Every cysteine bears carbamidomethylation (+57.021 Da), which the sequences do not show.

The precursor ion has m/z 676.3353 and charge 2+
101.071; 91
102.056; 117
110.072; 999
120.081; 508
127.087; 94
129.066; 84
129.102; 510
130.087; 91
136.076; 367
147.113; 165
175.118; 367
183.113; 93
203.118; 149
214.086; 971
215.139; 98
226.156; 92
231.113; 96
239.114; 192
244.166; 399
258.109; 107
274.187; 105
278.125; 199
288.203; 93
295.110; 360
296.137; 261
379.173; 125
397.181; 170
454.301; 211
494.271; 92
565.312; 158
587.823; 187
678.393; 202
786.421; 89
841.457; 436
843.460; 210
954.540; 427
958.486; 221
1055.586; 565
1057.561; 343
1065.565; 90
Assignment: FM[+15.9949]VDGGSSTPLPK
ID confidence: confident
PTMs: oxidation on M2; Molecular formula: C59H94N14O20S; Precursor mass error: +5.2 ppm; Share of listed intensity explained: 33%; Protein: Uroporphyrinogen decarboxylase (DPMN_083574, A0A9D4BB84); Organism: Dreissena polymorpha; Measured neutral mass: 1350.656 Da; Order not fixed by the main ion series: F1-M2, G6-T9, P10-L11
Identified fragments: imm F (120.081) | y1-H2O (129.102) | y1-NH3 (130.087) | y1 (147.113) | y2-H2O (226.156) | b2-CH4SO (231.113) | y2 (244.166) | b2 (295.110) | y4 (454.301) | y8 (786.421) | y9 (843.460) | y10 (958.486) | y11 (1057.561)
Looks chimeric with: SAHTLYLAGVYR/2 at m/z 675.86, with y1 (175.118) | b3 (296.137) | b4 (397.181) | y4 (494.271) | y5 (565.312) | y6 (678.393) | y7 (841.457) | y8 (954.540) | y9 (1055.586)

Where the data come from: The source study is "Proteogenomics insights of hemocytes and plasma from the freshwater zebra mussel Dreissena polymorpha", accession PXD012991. Sampled organism(s): Dreissena polymorpha. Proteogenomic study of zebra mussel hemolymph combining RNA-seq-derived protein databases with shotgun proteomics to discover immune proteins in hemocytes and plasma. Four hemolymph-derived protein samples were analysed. enzyme=trypsin. Instrument used: Q Exactive.